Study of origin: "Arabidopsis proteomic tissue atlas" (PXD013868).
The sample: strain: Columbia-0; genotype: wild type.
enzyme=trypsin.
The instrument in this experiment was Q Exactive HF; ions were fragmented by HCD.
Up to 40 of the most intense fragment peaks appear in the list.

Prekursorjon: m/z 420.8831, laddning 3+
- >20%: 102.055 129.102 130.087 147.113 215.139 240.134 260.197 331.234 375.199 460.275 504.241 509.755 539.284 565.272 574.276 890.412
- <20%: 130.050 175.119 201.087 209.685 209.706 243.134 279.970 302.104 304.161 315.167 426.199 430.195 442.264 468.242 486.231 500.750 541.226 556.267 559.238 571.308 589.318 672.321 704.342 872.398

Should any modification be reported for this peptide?
Modifications to report: none.

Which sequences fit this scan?
LEKGEDEEALK (0.99)

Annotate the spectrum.
147.113 [y1 +K], 260.197 [y2 +L], 331.234 [y3 +A], 460.275 [y4 +E], 589.318 [y5 +E], 704.342 [y6 +D], 890.412 [y8 +GE], 509.755 [y9++ +K], 574.276 [y10++ +E], 243.134 [b2 +LE], 672.321 [b6], 129.102 [y1-H2O], 130.087 [y1-NH3], 442.264 [y4-H2O], 571.308 [y5-H2O], 872.398 [y8-H2O], 500.750 [y9-H2O++], 565.272 [y10-H2O++], 539.284 [b5-H2O], 215.139 [a2], 201.087 [internal EA], 315.167 [internal EKG], 430.195 [internal KGED], 102.055 [imm(E)]

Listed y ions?
y1, y2, y3, y4, y5, y6, y8, y9 and y10.